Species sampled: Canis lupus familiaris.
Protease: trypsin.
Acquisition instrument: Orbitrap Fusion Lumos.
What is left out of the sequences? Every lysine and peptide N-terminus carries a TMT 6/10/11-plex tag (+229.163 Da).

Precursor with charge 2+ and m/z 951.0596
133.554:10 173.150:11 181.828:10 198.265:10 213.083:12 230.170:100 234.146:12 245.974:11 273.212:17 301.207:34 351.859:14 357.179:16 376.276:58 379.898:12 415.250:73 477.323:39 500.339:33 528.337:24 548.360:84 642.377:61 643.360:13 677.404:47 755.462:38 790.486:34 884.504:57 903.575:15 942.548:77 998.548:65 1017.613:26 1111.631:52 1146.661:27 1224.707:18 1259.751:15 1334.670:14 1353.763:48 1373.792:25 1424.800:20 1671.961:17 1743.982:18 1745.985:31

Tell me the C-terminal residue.
K = lysine.

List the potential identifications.
1) ANLNLENLLEATK - almost certain, 99%

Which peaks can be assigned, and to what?
230.170  intact tag
273.212  a1
301.207  b1
357.179  int. NLE
376.276  y1
415.250  b2
477.323  y2
500.339  a3
528.337  b3
548.360  y3
642.377  b4
677.404  y4
755.462  b5
790.486  y5
884.504  b6
903.575  y6
942.548  precursor-17^2
998.548  b7
1017.613  y7
1111.631  b8
1146.661  y8
1224.707  b9
1259.751  y9
1353.763  b10
1373.792  y10
1424.800  b11